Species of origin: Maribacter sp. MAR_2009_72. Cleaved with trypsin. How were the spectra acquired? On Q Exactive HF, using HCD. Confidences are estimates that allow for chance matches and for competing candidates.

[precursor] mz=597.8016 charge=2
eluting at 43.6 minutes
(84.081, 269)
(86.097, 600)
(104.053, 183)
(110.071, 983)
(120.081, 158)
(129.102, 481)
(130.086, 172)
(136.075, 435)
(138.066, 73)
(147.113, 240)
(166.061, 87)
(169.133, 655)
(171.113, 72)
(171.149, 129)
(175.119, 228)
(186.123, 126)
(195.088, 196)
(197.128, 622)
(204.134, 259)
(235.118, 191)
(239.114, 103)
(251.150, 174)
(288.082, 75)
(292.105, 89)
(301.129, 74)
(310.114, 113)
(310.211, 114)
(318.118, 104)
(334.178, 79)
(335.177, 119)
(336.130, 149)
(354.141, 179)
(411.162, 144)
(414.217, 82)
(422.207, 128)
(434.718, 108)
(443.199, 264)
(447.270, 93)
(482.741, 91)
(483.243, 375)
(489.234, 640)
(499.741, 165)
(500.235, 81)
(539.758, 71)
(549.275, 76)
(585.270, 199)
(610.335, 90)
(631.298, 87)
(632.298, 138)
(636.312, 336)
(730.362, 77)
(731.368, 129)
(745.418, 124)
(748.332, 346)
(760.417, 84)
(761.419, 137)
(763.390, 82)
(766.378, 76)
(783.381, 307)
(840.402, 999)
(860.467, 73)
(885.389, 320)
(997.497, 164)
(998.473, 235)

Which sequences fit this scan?
  PVLHYYSMGK - 0.99

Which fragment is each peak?
y1 147.113
y2 204.134
y3 335.177
y4 422.207
y5 585.270
y6 748.332
y7 885.389
y7^2+ 443.199
y8 998.473
y8^2+ 499.741
y9^2+ 549.275
b2 197.128
b3 310.211
b4 447.270
b5 610.335
y1-18 129.102
y1-17 130.086
y2-18 186.123
a2 169.133
internal LH 251.150
internal HY 301.129
imm. K-17 84.081
imm. L/I 86.097
imm. M 104.053
imm. H 110.071
imm. Y 136.075